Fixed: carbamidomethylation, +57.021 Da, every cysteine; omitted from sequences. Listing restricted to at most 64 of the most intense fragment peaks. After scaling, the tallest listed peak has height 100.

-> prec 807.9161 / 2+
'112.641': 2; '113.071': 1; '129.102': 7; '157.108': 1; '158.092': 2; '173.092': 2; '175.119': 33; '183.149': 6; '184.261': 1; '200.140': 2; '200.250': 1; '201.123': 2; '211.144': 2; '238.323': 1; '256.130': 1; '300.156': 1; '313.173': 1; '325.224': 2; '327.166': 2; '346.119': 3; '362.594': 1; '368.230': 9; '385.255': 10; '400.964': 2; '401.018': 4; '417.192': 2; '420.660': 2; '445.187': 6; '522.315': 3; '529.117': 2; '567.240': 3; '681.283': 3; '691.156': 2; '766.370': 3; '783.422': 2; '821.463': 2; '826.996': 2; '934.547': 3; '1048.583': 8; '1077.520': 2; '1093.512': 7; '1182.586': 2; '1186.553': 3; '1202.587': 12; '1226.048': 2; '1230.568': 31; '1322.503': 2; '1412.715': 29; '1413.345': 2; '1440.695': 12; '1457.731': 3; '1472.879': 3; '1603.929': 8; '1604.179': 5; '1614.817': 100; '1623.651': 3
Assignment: ATTAAENLPTTHPIR, carrying a sodium ion in place of a proton (+21.982 Da) at an undetermined site (0.90)
Observed mass: 1613.818 Da
What each peak is: 1614.817 -> precursor | 175.119 -> y1 | 1230.568 -> b12 | 385.255 -> y3 | 368.230 -> y3-NH3 | 1048.583 -> y9 | 1093.512 -> b11 | 681.283 -> b7 | 522.315 -> y4 | 567.240 -> b6 | 934.547 -> y8 | 1182.586 -> y10-NH3 | 821.463 -> y7 | 158.092 -> y1-NH3 | 327.166 -> b4-H2O | 173.092 -> b2 | 157.108 -> y1-H2O | 256.130 -> b3-H2O | 300.156 -> int(PTT)

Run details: The material is from Schistosoma mansoni. The sample: material: esophageal fragment; time: adult, 45 days after mouse infection. The digest was prepared with trypsin.